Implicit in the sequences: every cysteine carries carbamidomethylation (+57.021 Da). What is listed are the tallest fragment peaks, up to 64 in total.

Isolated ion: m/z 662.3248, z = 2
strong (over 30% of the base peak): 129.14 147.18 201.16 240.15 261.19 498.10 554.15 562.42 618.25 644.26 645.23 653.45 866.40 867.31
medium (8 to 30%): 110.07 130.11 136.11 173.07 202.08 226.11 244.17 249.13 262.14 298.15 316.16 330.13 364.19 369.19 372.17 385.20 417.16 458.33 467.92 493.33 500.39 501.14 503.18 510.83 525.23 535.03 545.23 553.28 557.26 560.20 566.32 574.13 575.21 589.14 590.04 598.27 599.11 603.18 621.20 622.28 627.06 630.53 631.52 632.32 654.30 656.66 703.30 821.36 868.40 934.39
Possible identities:
1) AEEKYEALENK: 99%
Modifications: none
Calculated mass: 1322.6354 Da
Share of listed intensity explained: 48%
Backbone bonds with an ion: 10 of 10
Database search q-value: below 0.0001
Source protein: Structural maintenance of chromosomes protein 2 (Smc2, Q8CG48)
Location: 769-779
Taxon: Mus musculus
Neutral mass: 1322.635 Da
Residues the ladder does not order: none
Annotated peaks: 129.14 is y1-H2O, 866.40 is y7, 261.19 is y2, 201.16 is b2, 562.42 is y9 2+, 867.31 is y7 13C, 653.45 is prec-H2O 2+, 498.10 is y8 2+, 147.18 is y1, 703.30 is y6, 330.13 is b3, 621.20 is b5, 934.39 is b8, 136.11 is imm. Y, 574.13 is y5, 173.07 is a2, 603.18 is b5-H2O, 372.17 is y3-H2O, 627.06 is y10 2+, 557.26 is y5-NH3, 503.18 is y4, 244.17 is y2-NH3, 458.33 is b4, 821.36 is b7

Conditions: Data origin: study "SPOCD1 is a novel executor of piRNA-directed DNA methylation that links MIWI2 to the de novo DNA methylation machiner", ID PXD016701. Organism(s): Mus musculus. Recorded for this sample: material: foetal testis; time: embryonic day 16.5; genotype: wild type; treatment: benzonase; extract: anti-HA immunoprecipitation. Digestion protease: trypsin. Acquisition details: instrument Orbitrap Fusion Lumos, fragmentation HCD. Fragments were measured at unit resolution, so match them within 0.5 m/z.